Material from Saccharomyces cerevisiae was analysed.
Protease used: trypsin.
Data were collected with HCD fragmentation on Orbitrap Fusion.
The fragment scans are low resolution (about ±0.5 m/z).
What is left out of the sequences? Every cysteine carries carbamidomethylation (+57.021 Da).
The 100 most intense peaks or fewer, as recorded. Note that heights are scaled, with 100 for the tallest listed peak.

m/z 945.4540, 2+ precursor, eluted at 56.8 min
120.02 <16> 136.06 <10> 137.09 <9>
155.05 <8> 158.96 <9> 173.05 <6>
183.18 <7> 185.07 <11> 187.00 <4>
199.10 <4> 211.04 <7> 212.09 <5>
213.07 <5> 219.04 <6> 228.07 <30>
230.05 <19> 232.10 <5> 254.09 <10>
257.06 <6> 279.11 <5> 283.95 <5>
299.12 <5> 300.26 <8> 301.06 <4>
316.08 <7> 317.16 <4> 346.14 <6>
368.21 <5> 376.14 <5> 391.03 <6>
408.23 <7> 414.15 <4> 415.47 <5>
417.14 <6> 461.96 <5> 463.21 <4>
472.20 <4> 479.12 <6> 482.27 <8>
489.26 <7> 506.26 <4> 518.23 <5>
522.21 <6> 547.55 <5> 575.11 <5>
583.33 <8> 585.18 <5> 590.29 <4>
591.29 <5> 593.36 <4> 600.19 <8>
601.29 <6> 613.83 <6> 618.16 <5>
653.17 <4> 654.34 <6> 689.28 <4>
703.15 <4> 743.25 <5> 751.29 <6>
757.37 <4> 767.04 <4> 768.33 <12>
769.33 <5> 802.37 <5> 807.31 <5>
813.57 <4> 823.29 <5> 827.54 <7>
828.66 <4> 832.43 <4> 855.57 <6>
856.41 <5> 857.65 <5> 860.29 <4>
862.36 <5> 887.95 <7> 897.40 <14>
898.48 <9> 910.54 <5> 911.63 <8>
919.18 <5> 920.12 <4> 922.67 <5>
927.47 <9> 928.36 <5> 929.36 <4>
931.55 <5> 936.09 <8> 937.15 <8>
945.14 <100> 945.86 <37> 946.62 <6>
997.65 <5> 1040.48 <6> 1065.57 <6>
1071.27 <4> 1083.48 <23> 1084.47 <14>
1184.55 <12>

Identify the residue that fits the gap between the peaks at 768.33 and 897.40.
Observed difference: 129.07. Matching residue: glutamate (E). Residue mass: 129.04.

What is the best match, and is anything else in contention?
* LNYDEATWENATDIVK[+8.0142] (99%)

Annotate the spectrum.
{"136.06": "Y immonium", "155.05": "y1", "158.96": "W immonium", "211.04": "b2-17", "228.07": "b2", "254.09": "y2", "391.03": "b3", "482.27": "y4", "506.26": "b4", "583.33": "y5", "618.16": "b5-17", "654.34": "y6", "689.28": "b6-17", "751.29": "y7-17", "768.33": "y7", "769.33": "y7 M+1", "807.31": "b7", "897.40": "y8", "898.48": "y8 M+1", "1083.48": "y9", "1084.47": "y9 M+1", "1184.55": "y10"}

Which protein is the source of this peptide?
Chromo domain-containing protein 1 (CHD1, P32657), residues 314 to 329.

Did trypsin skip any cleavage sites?
No, none.

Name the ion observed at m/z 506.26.
m/z 506.26: b4, the first 4 residues (LNYD), charge 1+.